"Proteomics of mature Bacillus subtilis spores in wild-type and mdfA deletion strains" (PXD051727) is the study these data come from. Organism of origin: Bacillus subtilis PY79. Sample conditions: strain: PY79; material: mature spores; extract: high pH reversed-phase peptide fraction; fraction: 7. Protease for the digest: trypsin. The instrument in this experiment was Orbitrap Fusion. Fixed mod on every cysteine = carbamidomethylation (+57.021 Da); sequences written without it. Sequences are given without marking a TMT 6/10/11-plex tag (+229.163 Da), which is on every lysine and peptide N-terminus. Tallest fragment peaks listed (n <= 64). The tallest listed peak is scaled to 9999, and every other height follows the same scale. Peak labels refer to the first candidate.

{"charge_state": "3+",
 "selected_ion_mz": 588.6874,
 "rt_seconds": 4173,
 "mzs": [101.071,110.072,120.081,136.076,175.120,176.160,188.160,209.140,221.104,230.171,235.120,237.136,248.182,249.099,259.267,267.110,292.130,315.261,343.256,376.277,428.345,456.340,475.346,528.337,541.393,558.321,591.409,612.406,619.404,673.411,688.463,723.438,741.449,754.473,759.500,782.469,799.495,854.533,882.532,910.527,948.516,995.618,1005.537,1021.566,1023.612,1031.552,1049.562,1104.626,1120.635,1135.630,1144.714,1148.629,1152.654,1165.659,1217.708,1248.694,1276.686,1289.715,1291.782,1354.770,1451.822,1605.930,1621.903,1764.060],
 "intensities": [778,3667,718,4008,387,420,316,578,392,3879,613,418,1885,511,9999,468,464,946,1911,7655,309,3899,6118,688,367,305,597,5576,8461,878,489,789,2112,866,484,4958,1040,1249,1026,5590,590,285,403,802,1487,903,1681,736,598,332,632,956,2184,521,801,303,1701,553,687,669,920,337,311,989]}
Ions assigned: [(101.07, "Q immonium"), (110.07, "H immonium"), (136.08, "Y immonium"), (209.14, "int HV-CO"), (230.17, "tag ion"), (237.14, "int HV"), (249.10, "int EH-H2O"), (267.11, "int EH"), (292.13, "int YQ"), (315.26, "a1"), (343.26, "b1"), (376.28, "y1"), (428.35, "a2"), (456.34, "b2"), (475.35, "y2"), (591.41, "a3"), (612.41, "y3"), (619.40, "b3"), (723.44, "y4-H2O"), (741.45, "y4"), (754.47, "a4"), (782.47, "b4"), (854.53, "y5"), (882.53, "precursor 2+"), (910.53, "b5"), (995.62, "a6"), (1023.61, "b6"), (1135.63, "b7-NH3"), (1152.65, "b7"), (1289.72, "b8"), (1764.06, "precursor")]
Proposed sequence: IIYYQLEHVK
Conf.: 99%
Chemical formula: C79[13C]8H136N16[15N]2O20
Calculated mass: 1763.0387 Da
Explained intensity: 69%
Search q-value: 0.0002
Taxon: Bacillus subtilis
Residues whose order the peaks leave open: none